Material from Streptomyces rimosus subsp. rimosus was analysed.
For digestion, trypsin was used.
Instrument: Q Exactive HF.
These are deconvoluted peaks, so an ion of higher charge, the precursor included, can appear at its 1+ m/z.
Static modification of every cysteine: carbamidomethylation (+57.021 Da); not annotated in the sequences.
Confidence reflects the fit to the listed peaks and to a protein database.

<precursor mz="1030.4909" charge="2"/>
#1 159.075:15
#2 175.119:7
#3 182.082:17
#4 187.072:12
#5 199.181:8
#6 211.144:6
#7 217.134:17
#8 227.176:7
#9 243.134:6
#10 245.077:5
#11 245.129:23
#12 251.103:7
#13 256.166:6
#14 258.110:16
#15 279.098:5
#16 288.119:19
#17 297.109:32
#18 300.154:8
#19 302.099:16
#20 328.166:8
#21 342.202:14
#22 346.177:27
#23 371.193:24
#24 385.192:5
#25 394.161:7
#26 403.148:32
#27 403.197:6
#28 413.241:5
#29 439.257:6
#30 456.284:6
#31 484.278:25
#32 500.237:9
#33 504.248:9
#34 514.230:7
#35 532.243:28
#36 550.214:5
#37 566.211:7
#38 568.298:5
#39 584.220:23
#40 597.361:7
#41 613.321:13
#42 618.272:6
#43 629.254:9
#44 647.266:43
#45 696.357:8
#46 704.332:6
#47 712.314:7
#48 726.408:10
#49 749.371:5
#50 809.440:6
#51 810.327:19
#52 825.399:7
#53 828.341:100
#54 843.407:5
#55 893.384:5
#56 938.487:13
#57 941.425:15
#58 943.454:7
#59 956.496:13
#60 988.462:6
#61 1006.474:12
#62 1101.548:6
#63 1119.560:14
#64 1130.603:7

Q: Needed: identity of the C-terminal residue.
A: Y, that is, tyrosine.

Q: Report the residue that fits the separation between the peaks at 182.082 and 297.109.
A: Difference 115.027, in line with aspartate (D) (residue mass 115.027).

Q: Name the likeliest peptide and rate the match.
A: LLDAALETEYLPFTGEDY - 99%

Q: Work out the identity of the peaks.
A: 159.075 (internal TG), 182.082 (y1), 187.072 (internal DA), 199.181 (a2), 211.144 (internal LP), 217.134 (internal PF-CO), 227.176 (b2), 243.134 (internal LE), 245.077 (internal ED), 245.129 (internal PF), 256.166 (internal AAL), 258.110 (internal DAA), 279.098 (y2-H2O), 288.119 (internal TGE), 297.109 (y2), 300.154 (internal LDA), 302.099 (internal GED), 328.166 (internal PFT-H2O), 342.202 (b3), 346.177 (internal PFT), 371.193 (internal LDAA), 394.161 (internal TEY), 403.148 (internal TGED), 403.197 (internal PFTG), 413.241 (b4), 456.284 (a5), 484.278 (b5), 532.243 (internal PFTGE), 566.211 (y5-H2O), 584.220 (y5), 597.361 (b6), 647.266 (internal PFTGED), 726.408 (b7), 809.440 (b8-H2O), 810.327 (y7-H2O), 828.341 (y7), 938.487 (b9-H2O), 941.425 (y8), 956.496 (b9), 1101.548 (b10-H2O), 1119.560 (b10)